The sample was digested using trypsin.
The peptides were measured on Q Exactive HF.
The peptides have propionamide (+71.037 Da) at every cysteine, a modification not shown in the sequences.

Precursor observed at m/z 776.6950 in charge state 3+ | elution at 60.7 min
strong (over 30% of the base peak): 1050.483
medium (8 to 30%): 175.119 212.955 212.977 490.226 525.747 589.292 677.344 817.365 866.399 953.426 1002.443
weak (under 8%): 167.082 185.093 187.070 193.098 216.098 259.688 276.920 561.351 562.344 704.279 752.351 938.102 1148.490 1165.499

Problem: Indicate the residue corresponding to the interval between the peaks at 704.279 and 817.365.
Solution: They sit 113.086 apart, and that matches leucine or isoleucine (L/I) (residue mass 113.084).

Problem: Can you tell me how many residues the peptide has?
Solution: A total of 21 residues.

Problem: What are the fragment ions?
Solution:
- 175.119: y1
- 490.226: y4
- 589.292: y5
- 752.351: y6
- 866.399: y7
- 953.426: y8
- 1050.483: y9
- 525.747: y9(2+)
- 187.070: b2
- 704.279: b7
- 817.365: b8
- 1002.443: b10
- 1165.499: b11
- 1148.490: b11-17
- 167.082: int. PS-18
- 185.093: int. PS
- 216.098: int. SQ

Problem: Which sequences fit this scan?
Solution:
1. ADSSSQQLQGYIPSNYVAEDR (0.99)

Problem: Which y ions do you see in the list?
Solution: y1, y4, y5, y6, y7, y8 and y9.

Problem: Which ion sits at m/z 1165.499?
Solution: m/z 1165.499 is due to b11, that is, the first 11 residues (ADSSSQQLQGY), charge 1+.